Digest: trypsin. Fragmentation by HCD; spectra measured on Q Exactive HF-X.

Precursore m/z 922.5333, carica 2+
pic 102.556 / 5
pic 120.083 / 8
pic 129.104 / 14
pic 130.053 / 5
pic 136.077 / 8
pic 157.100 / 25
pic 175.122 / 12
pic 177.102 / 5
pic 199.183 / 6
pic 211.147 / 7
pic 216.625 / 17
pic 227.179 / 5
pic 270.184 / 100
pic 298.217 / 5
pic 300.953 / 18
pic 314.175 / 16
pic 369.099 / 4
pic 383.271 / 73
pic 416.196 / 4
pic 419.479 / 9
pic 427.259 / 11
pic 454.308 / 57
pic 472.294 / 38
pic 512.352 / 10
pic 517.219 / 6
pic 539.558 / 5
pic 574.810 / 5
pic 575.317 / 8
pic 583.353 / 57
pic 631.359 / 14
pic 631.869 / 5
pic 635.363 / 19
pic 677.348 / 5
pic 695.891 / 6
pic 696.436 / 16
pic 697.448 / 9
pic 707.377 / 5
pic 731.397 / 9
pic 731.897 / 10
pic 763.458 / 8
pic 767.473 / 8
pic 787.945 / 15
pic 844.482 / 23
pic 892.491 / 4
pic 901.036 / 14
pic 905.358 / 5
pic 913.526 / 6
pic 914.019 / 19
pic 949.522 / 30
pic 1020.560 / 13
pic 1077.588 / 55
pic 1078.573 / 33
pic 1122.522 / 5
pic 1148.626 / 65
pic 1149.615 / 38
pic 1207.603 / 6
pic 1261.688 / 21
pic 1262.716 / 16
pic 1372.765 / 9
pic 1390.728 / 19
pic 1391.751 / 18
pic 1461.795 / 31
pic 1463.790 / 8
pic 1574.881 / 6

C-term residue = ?
Arginine, written R.

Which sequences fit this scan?
(carb)-ILIAEIAGAGEKYPLSR (90%)

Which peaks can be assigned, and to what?
mz,ion
129.104,a1+
136.077,imm(Y)
157.100,b1+
175.122,y1+
199.183,int(LI-CO)
211.147,int(PL)
227.179,int(LI)
270.184,b2+
298.217,int(LIA)
314.175,int(IAE)
383.271,b3+
427.259,int(LIAE)
454.308,b4+
472.294,y4+
574.810,y11++
583.353,b5+
631.359,y12++
635.363,y5+
695.891,y13++
696.436,b6+
731.397,y14++
731.897,y14++ iso1
763.458,y6+
767.473,b7+
787.945,y15++
844.482,y16++
892.491,y7+
913.526,precursor-H2O++
914.019,precursor-NH3++
949.522,y8+
1020.560,y9+
1077.588,y10+
1148.626,y11+
1261.688,y12+
1372.765,b13+
1390.728,y13+
1461.795,y14+
1574.881,y15+

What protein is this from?
Aldehyde-alcohol dehydrogenase (adhE, A0AAW9JXB7, Carnobacterium maltaromaticum), residues 333 to 349.